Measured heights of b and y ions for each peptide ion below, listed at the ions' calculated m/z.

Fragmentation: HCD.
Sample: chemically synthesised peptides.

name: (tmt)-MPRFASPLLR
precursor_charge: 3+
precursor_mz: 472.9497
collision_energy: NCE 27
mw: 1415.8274
peak_list:
  - [175.119, 620, "y1"]
  - [249.674, 100, "y4^2+"]
  - [288.203, 20, "y2"]
  - [293.190, 50, "y5^2+"]
  - [307.686, 400, "b3^2+"]
  - [361.211, 140, "b1"]
  - [381.220, 40, "b4^2+"]
  - [401.287, 20, "y3"]
  - [416.739, 40, "b5^2+"]
  - [460.255, 210, "b6^2+"]
  - [498.340, 320, "y4"]
  - [528.819, 110, "y9^2+"]
  - [565.323, 880, "b8^2+"]
  - [585.372, 220, "y5"]
  - [621.865, 1000, "b9^2+"]
  - [656.409, 160, "y6"]
  - [803.477, 240, "y7"]
  - [1129.639, 60, "b8"]

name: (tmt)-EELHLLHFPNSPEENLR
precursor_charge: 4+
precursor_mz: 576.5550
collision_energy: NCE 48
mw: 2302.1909
peak_list:
  - [175.119, 280, "y1"]
  - [288.203, 70, "y2"]
  - [359.213, 150, "b1"]
  - [369.703, 1000, "b4^2+"]
  - [379.196, 50, "y6^2+"]
  - [402.246, 160, "y3"]
  - [426.245, 330, "b5^2+"]
  - [482.787, 110, "b6^2+"]
  - [488.255, 540, "b2"]
  - [531.289, 240, "y4"]
  - [551.316, 90, "b7^2+"]
  - [601.339, 690, "b3"]
  - [624.851, 10, "b8^2+"]
  - [660.331, 240, "y5"]
  - [670.323, 10, "y11^2+"]
  - [738.398, 460, "b4"]
  - [757.384, 220, "y6"]
  - [844.416, 50, "y7"]
  - [851.482, 230, "b5"]
  - [958.459, 30, "y8"]
  - [964.567, 160, "b6"]
  - [1055.512, 20, "y9"]

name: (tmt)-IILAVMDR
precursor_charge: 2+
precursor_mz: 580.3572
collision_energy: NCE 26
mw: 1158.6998
peak_list:
  - [175.119, 1000, "y1"]
  - [290.146, 30, "y2"]
  - [343.254, 370, "b1"]
  - [421.186, 20, "y3"]
  - [456.338, 190, "b2"]
  - [520.255, 30, "y4"]
  - [569.422, 130, "b3"]
  - [591.292, 90, "y5"]
  - [640.460, 190, "b4"]
  - [704.376, 160, "y6"]
  - [739.528, 310, "b5"]
  - [817.460, 380, "y7"]
  - [870.568, 110, "b6"]
  - [985.595, 770, "b7"]

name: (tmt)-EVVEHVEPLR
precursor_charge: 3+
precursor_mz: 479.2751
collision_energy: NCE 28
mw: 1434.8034
peak_list:
  - [175.119, 100, "y1"]
  - [359.213, 30, "b1"]
  - [375.716, 350, "y6^2+"]
  - [385.256, 310, "y3"]
  - [412.229, 1000, "b5^2+"]
  - [440.238, 40, "y7^2+"]
  - [458.281, 130, "b2"]
  - [461.763, 230, "b6^2+"]
  - [489.772, 10, "y8^2+"]
  - [514.298, 500, "y4"]
  - [526.285, 220, "b7^2+"]
  - [539.306, 20, "y9^2+"]
  - [557.350, 150, "b3"]
  - [574.811, 50, "b8^2+"]
  - [613.367, 460, "y5"]
  - [631.353, 30, "b9^2+"]
  - [686.392, 460, "b4"]
  - [750.426, 60, "y6"]
  - [823.451, 40, "b5"]
  - [879.468, 20, "y7"]

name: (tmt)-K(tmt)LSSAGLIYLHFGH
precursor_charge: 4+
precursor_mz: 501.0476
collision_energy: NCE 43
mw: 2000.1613
peak_list:
  - [156.077, 340, "y1"]
  - [213.098, 150, "y2"]
  - [249.116, 70, "y4^2+"]
  - [294.218, 40, "b1^2+"]
  - [350.760, 20, "b2^2+"]
  - [360.167, 160, "y3"]
  - [394.276, 80, "b3^2+"]
  - [437.792, 170, "b4^2+"]
  - [473.310, 260, "b5^2+"]
  - [497.226, 110, "y4"]
  - [501.821, 1000, "b6^2+"]
  - [558.363, 320, "b7^2+"]
  - [587.428, 20, "b1"]
  - [610.310, 40, "y5"]
  - [614.905, 60, "b8^2+"]
  - [773.373, 20, "y6"]
  - [945.613, 20, "b5"]
  - [1002.635, 60, "b6"]
  - [1115.719, 30, "b7"]

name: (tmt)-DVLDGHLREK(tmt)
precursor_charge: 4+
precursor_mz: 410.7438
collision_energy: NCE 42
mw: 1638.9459
peak_list:
  - [253.163, 20, "y2^2+"]
  - [304.526, 60, "y5^3+"]
  - [323.533, 10, "y6^3+"]
  - [331.213, 30, "y3^2+"]
  - [345.197, 1000, "b1"]
  - [376.276, 70, "y1"]
  - [387.755, 160, "y4^2+"]
  - [444.266, 380, "b2"]
  - [456.285, 40, "y5^2+"]
  - [484.796, 160, "y6^2+"]
  - [505.318, 60, "y2"]
  - [542.309, 80, "y7^2+"]
  - [557.350, 40, "b3"]
  - [672.377, 30, "b4"]

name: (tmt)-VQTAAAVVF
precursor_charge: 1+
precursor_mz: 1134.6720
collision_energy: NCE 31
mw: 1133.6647
peak_list:
  - [329.239, 210, "b1"]
  - [457.297, 220, "b2"]
  - [558.345, 230, "b3"]
  - [629.382, 430, "b4"]
  - [700.419, 630, "b5"]
  - [771.456, 1000, "b6"]
  - [870.525, 800, "b7"]
  - [969.593, 370, "b8"]

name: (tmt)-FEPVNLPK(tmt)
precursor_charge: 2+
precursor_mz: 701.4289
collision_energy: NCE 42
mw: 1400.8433
peak_list:
  - [376.276, 590, "y1"]
  - [377.239, 400, "b1"]
  - [473.328, 1000, "y2"]
  - [506.281, 540, "b2"]
  - [513.313, 100, "y7^2+"]
  - [586.413, 100, "y3"]
  - [603.334, 90, "b3"]
  - [700.456, 80, "y4"]
  - [799.524, 30, "y5"]
  - [816.445, 210, "b5"]
  - [896.577, 50, "y6"]
  - [929.529, 60, "b6"]
  - [1025.619, 40, "y7"]

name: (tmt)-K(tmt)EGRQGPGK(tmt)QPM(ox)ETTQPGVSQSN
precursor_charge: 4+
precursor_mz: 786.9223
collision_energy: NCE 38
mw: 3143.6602
peak_list:
  - [133.061, 340, "y1"]
  - [220.093, 470, "y2"]
  - [348.151, 70, "y3"]
  - [358.739, 20, "b2^2+"]
  - [435.183, 80, "y4"]
  - [465.300, 60, "b4^2+"]
  - [529.330, 10, "b5^2+"]
  - [542.673, 20, "b9^3+"]
  - [585.359, 110, "b10^3+"]
  - [587.428, 20, "b1"]
  - [617.710, 10, "b11^3+"]
  - [666.722, 30, "b12^3+"]
  - [688.326, 130, "y7"]
  - [709.736, 110, "b13^3+"]
  - [716.471, 70, "b2"]
  - [743.419, 120, "b14^3+"]
  - [777.102, 290, "b15^3+"]
  - [819.788, 1000, "b16^3+"]
  - [852.139, 40, "b17^3+"]
  - [871.146, 560, "b18^3+"]
  - [877.536, 90, "b10^2+"]
  - [904.169, 120, "b19^3+"]
  - [933.179, 40, "b20^3+"]
  - [975.865, 20, "b21^3+"]
  - [1064.101, 20, "b13^2+"]
  - [1114.625, 20, "b14^2+"]
  - [1165.149, 40, "b15^2+"]
  - [1229.178, 80, "b16^2+"]
  - [1306.215, 10, "b18^2+"]